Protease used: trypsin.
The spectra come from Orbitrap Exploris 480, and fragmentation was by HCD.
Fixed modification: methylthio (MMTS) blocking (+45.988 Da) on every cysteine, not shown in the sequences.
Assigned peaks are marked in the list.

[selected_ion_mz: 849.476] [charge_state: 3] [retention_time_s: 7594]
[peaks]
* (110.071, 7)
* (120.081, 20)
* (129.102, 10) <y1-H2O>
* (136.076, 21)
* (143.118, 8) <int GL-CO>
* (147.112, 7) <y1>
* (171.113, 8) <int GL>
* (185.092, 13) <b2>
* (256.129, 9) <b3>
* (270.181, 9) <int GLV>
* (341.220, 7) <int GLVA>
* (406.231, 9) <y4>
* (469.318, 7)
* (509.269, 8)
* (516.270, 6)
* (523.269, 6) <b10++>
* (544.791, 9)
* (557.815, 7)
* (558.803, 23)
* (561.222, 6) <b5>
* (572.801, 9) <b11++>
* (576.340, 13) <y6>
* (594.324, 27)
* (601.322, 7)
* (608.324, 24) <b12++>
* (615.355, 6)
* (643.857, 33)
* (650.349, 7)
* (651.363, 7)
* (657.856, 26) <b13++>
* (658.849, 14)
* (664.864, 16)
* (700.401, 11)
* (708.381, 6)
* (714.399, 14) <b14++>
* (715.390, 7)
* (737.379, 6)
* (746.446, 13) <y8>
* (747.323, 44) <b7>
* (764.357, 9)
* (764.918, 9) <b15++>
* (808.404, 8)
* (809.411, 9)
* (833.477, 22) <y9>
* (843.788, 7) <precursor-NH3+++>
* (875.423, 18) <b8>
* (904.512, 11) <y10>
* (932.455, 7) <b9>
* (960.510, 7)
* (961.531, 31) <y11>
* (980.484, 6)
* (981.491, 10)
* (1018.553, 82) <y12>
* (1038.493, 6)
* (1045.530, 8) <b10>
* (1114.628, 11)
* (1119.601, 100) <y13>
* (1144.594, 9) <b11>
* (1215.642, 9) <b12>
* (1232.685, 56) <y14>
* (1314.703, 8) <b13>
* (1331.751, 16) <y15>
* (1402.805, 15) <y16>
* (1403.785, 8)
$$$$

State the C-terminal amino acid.
Lysine, written K.

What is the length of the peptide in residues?
It contains 27 residues.

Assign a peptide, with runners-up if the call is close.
{"(+42.01)-AAACRSVKGLVAVITGGASGLGLSTAK": 0.90}

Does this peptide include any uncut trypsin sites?
Uncut after R5 and K8; total 2.